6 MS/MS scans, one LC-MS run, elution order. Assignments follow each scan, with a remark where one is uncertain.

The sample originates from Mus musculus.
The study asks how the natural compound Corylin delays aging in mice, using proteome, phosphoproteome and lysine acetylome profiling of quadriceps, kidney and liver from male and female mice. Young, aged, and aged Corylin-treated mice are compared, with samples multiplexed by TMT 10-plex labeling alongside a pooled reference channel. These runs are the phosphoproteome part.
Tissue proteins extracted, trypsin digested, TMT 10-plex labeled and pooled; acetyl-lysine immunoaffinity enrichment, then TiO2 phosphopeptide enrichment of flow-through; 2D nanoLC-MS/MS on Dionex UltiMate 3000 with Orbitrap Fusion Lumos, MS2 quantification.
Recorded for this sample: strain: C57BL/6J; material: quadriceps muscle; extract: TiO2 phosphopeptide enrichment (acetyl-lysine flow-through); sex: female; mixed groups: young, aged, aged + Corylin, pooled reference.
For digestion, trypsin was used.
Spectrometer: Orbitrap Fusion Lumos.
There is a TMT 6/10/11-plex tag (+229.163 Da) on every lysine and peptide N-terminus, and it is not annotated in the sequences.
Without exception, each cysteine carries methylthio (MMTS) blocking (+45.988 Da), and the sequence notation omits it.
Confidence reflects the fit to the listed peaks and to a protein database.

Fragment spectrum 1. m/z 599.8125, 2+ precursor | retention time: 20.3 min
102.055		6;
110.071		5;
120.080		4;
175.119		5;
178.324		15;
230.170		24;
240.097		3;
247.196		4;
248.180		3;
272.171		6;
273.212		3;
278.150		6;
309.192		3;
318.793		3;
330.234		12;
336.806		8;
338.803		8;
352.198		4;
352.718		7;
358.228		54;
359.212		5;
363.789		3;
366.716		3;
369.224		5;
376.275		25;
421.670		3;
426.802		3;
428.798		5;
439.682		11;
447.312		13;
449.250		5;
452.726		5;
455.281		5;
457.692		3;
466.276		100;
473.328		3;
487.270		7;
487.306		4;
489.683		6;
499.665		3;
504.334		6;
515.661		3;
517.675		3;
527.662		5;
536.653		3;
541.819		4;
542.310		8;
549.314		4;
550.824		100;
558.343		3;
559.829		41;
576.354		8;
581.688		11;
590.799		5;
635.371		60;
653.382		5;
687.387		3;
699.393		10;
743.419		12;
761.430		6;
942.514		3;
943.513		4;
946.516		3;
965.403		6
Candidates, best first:
1. QPPT(+79.97)PPPR (confidence 95%)
Observed mass: 1197.610 Da
Assigned peaks: 466.276 -> y4, 550.824 -> prec-H3PO4++, 635.371 -> b4-H3PO4, 358.228 -> b1, 230.170 -> whole tag, 743.419 -> y7-H3PO4, 330.234 -> a1, 272.171 -> y2, 369.224 -> y3, 455.281 -> b2, 449.250 -> y4-NH3, 175.119 -> y1, 352.198 -> y3-NH3, 549.314 -> y5-H3PO4

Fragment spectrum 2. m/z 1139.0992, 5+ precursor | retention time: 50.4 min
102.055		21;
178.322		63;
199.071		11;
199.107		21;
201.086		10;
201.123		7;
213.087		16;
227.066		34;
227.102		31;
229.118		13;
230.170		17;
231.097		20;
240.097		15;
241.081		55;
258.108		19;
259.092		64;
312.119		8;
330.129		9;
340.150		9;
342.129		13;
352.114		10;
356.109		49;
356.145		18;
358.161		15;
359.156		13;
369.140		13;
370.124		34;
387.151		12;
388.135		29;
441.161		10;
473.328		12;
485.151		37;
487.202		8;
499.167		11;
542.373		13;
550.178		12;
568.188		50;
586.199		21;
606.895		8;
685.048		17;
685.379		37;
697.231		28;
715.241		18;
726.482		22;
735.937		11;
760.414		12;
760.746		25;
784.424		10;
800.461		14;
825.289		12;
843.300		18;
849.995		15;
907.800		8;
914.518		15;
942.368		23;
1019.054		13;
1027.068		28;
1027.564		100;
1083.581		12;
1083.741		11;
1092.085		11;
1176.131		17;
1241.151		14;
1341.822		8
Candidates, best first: no reliable match
Observed mass: 5690.460 Da

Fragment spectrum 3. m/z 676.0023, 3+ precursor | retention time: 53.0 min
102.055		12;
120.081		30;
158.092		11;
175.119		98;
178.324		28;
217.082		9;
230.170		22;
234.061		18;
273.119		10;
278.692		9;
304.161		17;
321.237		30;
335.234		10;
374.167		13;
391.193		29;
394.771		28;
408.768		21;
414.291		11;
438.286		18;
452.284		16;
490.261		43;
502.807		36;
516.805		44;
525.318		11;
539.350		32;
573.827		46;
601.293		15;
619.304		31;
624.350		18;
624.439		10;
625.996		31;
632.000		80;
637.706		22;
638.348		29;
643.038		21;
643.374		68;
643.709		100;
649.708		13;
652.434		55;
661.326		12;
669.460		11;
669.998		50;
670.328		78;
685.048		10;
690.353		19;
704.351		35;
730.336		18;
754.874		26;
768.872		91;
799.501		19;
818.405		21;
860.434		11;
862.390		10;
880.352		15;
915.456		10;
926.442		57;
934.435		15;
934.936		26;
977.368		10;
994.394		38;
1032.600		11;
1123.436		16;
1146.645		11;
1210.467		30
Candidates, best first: no confident match
Observed mass: 2024.985 Da

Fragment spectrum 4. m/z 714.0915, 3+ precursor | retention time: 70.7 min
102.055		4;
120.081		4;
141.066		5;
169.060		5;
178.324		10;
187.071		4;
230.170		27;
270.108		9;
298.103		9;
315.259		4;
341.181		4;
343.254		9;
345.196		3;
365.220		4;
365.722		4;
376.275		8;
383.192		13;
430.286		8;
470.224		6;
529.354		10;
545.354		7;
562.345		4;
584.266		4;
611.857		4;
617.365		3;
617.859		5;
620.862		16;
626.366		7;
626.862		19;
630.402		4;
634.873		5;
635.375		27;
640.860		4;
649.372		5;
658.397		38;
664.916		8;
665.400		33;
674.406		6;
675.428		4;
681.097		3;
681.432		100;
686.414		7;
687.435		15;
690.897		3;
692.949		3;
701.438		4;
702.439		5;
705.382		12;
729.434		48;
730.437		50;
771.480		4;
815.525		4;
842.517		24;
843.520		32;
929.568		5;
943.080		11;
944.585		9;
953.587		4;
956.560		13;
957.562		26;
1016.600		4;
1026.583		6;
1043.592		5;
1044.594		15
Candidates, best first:
1. DLSLIVT(+79.97)GLKEGK (confidence 45%)
Observed mass: 2139.253 Da
Assigned peaks: 681.432 -> prec-H3PO4+++, 658.397 -> b4, 230.170 -> whole tag, 626.862 -> y7-H2O++, 376.275 -> y1, 430.286 -> a2, 545.354 -> y6++, 102.055 -> immonium E, 630.402 -> a4, 771.480 -> b5, 953.587 -> b7-H3PO4, 562.345 -> y3, 692.949 -> y9-H3PO4++, 345.196 -> b1

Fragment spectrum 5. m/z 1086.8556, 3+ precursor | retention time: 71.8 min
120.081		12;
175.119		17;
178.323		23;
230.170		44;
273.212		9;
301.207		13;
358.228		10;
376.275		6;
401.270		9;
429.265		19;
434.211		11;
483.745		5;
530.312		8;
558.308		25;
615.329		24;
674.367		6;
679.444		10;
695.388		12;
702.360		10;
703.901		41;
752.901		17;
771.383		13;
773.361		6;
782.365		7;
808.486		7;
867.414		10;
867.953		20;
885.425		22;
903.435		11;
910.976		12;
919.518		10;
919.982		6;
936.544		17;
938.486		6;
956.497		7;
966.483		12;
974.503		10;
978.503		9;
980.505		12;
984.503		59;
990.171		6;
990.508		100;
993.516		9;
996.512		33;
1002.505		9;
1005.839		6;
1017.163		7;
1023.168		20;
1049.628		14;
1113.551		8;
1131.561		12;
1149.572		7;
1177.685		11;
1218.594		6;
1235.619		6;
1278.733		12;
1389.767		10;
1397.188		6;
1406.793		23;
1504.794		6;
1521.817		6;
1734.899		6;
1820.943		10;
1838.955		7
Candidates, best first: no peptide assigned
Observed mass: 3257.545 Da

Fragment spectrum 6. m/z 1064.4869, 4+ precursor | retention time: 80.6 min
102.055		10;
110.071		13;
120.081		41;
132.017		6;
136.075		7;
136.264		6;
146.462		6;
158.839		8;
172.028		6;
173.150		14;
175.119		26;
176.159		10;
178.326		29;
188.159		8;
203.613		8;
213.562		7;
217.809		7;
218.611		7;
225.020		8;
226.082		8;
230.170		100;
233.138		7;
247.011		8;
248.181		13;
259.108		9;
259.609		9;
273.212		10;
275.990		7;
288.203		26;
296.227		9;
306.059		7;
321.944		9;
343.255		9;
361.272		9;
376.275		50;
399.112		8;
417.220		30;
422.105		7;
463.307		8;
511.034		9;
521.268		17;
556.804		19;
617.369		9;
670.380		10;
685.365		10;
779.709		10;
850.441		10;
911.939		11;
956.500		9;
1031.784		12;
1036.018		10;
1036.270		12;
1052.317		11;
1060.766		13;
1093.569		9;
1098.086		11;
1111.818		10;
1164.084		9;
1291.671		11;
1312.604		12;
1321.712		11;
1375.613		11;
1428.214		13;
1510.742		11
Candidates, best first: no reliable match
Observed mass: 4253.918 Da